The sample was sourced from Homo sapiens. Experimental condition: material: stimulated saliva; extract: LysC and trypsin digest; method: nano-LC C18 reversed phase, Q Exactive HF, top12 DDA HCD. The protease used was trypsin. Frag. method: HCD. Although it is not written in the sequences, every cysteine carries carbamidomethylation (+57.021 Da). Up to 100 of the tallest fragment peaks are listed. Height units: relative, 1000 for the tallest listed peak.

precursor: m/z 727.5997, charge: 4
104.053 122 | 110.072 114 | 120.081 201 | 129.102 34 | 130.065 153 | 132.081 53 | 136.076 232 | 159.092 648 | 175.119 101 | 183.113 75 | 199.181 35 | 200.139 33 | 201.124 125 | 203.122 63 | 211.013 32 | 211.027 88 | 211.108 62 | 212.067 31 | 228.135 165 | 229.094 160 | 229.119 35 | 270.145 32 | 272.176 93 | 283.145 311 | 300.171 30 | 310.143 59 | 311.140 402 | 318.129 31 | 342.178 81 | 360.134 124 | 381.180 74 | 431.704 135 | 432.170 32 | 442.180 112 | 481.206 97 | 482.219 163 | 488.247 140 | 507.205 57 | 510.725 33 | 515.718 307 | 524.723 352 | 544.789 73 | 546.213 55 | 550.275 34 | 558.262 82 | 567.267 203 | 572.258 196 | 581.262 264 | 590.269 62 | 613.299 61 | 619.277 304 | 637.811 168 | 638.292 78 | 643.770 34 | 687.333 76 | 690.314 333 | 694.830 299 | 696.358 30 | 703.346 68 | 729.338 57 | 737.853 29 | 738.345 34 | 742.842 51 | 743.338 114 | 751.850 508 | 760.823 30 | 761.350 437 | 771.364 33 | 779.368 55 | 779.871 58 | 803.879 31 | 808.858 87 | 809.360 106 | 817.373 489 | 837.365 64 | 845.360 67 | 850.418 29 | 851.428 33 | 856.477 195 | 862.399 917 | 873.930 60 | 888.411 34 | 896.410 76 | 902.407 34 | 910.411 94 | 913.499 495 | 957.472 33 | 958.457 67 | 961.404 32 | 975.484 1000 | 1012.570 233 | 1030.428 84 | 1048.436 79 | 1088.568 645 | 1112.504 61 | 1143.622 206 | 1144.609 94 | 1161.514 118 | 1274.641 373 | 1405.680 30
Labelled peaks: 104.053 is imm(M) | 110.072 is imm(H) | 120.081 is imm(F) | 159.092 is imm(W) | 175.119 is y1 | 183.113 is SL-H2O internal | 200.139 is a2 | 201.124 is SL internal | 211.108 is b2-NH3 | 228.135 is b2 | 229.094 is NN internal | 272.176 is WI-CO internal | 300.171 is WI internal | 310.143 is y4++ | 318.129 is MW internal | 342.178 is b3 | 360.134 is NNM internal | 381.180 is y6++ | 431.704 is y7++ | 432.170 is NMW internal | 481.206 is b9++ | 482.219 is y3 | 488.247 is y8++ | 515.718 is b10-H2O++ | 524.723 is b10++ | 544.789 is y9++ | 546.213 is NNMW internal | 550.275 is b5 | 572.258 is b11-H2O++ | 581.262 is b11++ | 619.277 is y4 | 637.811 is b12++ | 687.333 is b6 | 690.314 is y5 | 694.830 is b13++ | 703.346 is y11++ | 742.842 is b14-H2O++ | 743.338 is b14-NH3++ | 751.850 is b14++ | 761.350 is y6 | 808.858 is b15-NH3++ | 809.360 is b15-NH3++ isotope | 817.373 is b15++ | 862.399 is y7 | 873.930 is y14++ | 910.411 is b16++ | 957.472 is y8-H2O | 958.457 is y8-NH3 | 961.404 is b9 | 975.484 is y8 | 1030.428 is b10-H2O | 1048.436 is b10 | 1088.568 is y9 | 1161.514 is b11 | 1274.641 is y10 | 1405.680 is y11
Top hit: LNNAHHCGGSLINNMWILTAAHCFR 99%
Modified residues: only the fixed ones; Elemental formula: C125H191N41O34S3; Calculated mass: 2906.3639 Da; Matched intensity: 72%; From protein: Transmembrane protease serine 11D (TMPRSS11D, O60235); Organism: Homo sapiens